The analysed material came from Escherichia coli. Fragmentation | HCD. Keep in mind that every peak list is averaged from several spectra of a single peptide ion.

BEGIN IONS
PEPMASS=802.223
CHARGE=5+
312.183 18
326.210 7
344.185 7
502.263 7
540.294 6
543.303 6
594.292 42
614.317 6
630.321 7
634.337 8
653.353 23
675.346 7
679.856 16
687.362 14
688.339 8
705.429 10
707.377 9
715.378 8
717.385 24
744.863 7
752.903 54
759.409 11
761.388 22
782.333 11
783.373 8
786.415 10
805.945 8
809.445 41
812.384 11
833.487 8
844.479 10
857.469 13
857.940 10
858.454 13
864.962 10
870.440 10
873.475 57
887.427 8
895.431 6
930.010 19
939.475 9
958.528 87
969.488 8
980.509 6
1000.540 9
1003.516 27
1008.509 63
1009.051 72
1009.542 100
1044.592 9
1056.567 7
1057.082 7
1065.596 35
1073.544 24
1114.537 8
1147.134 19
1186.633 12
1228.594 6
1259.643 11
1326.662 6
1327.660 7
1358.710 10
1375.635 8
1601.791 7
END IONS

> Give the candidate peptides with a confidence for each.
1) ILDAMMHPVPPGVAGDLYLTGIQLAQGYLGRPDLTASR | 0.99

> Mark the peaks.
b12(2+) 630.32; y12(2+) 653.35; b13(2+) 679.86; b14(2+) 715.38; y13(2+) 717.39; y14(2+) 752.90; y7 759.41; y15(2+) 809.45; b7 812.38; b17(2+) 857.94; b17(2+) iso1 858.45; y16-NH3(2+) 864.96; y16(2+) 873.48; y17(2+) 930.01; b18(2+) 939.48; y18(2+) 958.53; a9 980.51; y29(3+) 1000.54; b9 1008.51; y19(2+) 1009.05; y19(2+) iso1 1009.54; y20-NH3(2+) 1057.08; y20(2+) 1065.60; y21(2+) 1147.13; b12 1259.64; b13 1358.71; b16 1601.79

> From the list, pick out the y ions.
y7, y12, y13, y14, y15, y16, y17, y18, y19, y20, y21 and y29.